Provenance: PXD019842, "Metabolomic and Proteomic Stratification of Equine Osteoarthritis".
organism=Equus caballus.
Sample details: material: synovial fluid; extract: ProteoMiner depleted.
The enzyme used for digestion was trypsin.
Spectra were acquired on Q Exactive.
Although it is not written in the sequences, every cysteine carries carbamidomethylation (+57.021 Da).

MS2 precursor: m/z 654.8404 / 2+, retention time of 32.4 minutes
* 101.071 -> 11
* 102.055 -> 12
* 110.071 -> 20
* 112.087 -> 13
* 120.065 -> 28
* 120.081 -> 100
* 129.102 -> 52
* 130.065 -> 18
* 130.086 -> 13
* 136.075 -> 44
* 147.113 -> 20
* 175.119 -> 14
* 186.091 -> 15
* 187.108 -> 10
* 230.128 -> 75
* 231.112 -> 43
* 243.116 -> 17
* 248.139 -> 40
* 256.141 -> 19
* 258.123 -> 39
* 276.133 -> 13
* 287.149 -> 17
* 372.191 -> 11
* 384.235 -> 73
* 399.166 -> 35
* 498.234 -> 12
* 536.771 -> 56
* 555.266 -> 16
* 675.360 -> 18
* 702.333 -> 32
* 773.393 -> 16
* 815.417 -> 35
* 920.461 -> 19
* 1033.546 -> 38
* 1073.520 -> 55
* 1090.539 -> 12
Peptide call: QFLFRPWDVT [0.99]
Theoretical neutral mass: 1307.6663 Da; Precursor mass error: -0.0 ppm; Cleavages seen: 5 of 9; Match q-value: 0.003; From protein: Ubiquitin-like modifier-activating enzyme 1 (UBA1, A0A9L0SGW6); Protein's organism: Equus caballus; Observed mass: 1307.666 Da; Termini: one end was not made by the enzyme; Order taken from the database: Q1-F2, R5-D8
Explained peaks: F immonium 120.08; b8-H2O++ 536.77; b8-NH3 1073.52; a2 248.14; b2-H2O 258.12; y8 1033.55; internal PWD 399.17; y1 120.07; y7 920.46; b5-NH3 675.36; y6 773.39; internal RPWD 555.27; R-NH3 immonium 112.09; b2 276.13; y1-H2O 102.06; internal PWDV 498.23; b8 1090.54; b3-NH3 372.19; a1 101.07